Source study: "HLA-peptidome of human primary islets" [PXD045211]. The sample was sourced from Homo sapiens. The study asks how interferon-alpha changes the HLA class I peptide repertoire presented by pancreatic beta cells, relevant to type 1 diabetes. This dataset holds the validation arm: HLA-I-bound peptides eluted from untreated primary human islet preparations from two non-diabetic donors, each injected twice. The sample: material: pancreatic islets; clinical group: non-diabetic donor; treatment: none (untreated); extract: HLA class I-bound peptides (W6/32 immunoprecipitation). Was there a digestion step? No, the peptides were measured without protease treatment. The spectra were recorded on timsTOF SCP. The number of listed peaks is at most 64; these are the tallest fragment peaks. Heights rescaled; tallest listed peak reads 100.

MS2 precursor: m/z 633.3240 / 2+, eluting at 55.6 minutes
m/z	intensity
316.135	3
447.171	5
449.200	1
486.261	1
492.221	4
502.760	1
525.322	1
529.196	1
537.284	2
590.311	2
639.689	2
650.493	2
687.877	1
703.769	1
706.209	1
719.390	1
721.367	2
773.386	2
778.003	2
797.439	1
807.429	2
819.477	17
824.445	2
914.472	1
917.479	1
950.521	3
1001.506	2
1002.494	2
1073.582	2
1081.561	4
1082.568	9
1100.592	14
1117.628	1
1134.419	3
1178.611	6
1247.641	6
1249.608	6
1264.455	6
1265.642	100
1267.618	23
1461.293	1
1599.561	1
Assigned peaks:
* 316.135 = b3
* 447.171 = b4
* 819.477 = y7
* 914.472 = b8
* 950.521 = y8
* 1001.506 = b9
* 1002.494 = b9+i
* 1081.561 = y9
* 1082.568 = b10-H2O
* 1100.592 = b10
* 1178.611 = y10
* 1265.642 = prec
Possible sequences:
* SPMMPRITSVF: 99%
Modified residues: none
Intensity explained: 66%
Backbone bonds with an ion: 7 of 10
Protein's organism: Homo sapiens
Observed mass: 1264.633 Da